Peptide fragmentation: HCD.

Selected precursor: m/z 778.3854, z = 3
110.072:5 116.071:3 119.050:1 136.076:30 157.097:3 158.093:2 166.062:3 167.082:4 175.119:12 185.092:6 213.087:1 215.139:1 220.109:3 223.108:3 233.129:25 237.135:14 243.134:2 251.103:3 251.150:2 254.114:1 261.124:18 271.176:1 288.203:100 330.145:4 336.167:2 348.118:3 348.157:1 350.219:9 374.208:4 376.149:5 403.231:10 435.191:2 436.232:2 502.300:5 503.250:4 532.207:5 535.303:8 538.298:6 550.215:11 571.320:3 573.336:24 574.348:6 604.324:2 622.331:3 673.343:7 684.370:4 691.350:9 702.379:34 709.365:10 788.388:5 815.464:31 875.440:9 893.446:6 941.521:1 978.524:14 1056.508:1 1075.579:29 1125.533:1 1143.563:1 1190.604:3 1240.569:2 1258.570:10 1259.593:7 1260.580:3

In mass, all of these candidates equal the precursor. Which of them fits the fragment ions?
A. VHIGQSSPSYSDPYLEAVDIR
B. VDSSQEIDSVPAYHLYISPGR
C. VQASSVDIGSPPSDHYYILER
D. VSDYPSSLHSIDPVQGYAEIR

A, peptide VHIGQSSPSYSDPYLEAVDIR.

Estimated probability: 99%
Annotated peaks: 110.072 = immonium H, 136.076 = immonium Y, 157.097 = int SP-CO, 158.093 = y1-NH3, 167.082 = int SP-H2O, 175.119 = y1, 185.092 = int SP, 213.087 = int DP, 215.139 = int LE-CO, 223.108 = int SY-CO, 233.129 = int PY-CO, 237.135 = b2, 243.134 = int LE, 251.103 = int SY, 251.150 = int HI, 261.124 = int PY, 271.176 = y2-NH3, 288.203 = y2, 330.145 = int PSY-H2O, 348.157 = int PSY, 350.219 = b3, 374.208 = int PYL, 376.149 = int DPY, 403.231 = y3, 435.191 = int SPSY, 436.232 = int HIGQ, 502.300 = y4, 503.250 = int PYLE, 535.303 = b5, 538.298 = y9++, 550.215 = int PSYSD, 573.336 = y5, 604.324 = b6-H2O, 622.331 = b6, 684.370 = y6-H2O, 691.350 = b7-H2O, 702.379 = y6, 709.365 = b7, 815.464 = y7, 875.440 = b9-H2O, 893.446 = b9, 978.524 = y8, 1056.508 = b10, 1075.579 = y9, 1125.533 = b11-H2O, 1190.604 = y10, 1240.569 = b12-H2O, 1258.570 = b12